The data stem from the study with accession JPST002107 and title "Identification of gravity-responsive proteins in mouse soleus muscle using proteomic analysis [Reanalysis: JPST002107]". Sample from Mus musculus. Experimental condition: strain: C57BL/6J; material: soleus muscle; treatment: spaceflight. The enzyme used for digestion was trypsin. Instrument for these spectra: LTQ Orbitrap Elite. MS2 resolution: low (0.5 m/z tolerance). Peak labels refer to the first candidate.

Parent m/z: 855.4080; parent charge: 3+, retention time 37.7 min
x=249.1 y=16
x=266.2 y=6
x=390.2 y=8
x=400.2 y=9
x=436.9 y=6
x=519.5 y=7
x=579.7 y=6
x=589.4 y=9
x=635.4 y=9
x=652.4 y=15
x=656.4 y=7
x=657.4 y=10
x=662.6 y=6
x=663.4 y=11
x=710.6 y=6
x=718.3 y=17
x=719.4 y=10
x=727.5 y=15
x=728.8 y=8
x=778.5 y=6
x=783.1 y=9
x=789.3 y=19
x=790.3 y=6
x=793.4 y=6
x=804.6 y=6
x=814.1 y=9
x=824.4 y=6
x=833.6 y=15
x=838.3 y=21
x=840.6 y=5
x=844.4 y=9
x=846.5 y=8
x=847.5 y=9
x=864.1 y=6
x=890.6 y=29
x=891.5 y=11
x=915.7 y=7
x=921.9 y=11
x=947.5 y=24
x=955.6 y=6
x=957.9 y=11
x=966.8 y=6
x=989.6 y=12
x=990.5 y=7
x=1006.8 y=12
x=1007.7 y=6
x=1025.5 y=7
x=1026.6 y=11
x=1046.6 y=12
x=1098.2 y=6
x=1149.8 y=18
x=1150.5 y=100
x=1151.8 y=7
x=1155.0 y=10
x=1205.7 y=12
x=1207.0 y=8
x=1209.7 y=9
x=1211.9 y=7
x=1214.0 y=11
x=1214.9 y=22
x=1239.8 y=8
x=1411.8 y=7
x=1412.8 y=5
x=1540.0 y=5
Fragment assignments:
  249.1 b2-NH3
  266.2 b2
  390.2 y3
  589.4 y5
  635.4 b6-NH3
  652.4 b6
  663.4 b12^2
  718.3 y6
  719.4 y6 13C
  833.6 y7
  838.3 b15^2
  840.6 b8
  890.6 y8
  891.5 y8 13C
  989.6 y9
  990.5 y9 13C
  1006.8 y18^2
  1025.5 b10
  1150.5 y21^2
  1214.0 y22^2
  1239.8 y11
  1411.8 y12
Top candidate: HQGVMVGMGQKD[Carbamidomethyl]SYVGDEAQSKR (confidence 0.60); HQGVMVGMGQK[Carbamidomethyl]DSYVGDEAQSKR (confidence 0.20); HQGVMVGMGQKDSYVGD[Carbamidomethyl]EAQSKR (confidence 0.10)
Precursor neutral mass: 2563.202 Da